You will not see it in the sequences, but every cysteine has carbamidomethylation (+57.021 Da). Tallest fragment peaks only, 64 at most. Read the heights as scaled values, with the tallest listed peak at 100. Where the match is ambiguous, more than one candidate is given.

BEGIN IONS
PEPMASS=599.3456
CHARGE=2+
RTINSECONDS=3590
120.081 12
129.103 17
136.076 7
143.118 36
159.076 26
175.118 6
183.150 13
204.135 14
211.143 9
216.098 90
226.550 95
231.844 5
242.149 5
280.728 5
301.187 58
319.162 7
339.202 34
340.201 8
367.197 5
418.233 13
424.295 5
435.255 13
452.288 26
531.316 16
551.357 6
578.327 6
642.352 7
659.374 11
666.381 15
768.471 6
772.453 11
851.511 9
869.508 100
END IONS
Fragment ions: 129.103 y1-H2O; 159.076 b2; 183.150 internal IP-CO; 204.135 y2; 211.143 internal IP; 216.098 b3; 242.149 internal LQ; 319.162 y3; 339.202 internal PLQ; 418.233 y4; 435.255 y8²⁺; 452.288 internal IPLQ; 531.316 y5; 551.357 internal PLQIV; 642.352 y6-NH3; 659.374 y6; 666.381 internal PLQIVD; 772.453 y7; 851.511 y8-H2O; 869.508 y8
Best match: TGGIPLQIVDGK
Match confidence: 0.99
PTMs: none
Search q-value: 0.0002
Neutral mass: 1196.677 Da

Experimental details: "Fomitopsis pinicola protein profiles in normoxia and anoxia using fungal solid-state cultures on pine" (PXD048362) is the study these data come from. The biological source of the sample is Fomitopsis pinicola. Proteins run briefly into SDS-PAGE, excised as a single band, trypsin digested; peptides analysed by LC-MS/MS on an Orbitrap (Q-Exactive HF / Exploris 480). The proteins were cleaved with trypsin. Which instrument? Orbitrap Exploris 480.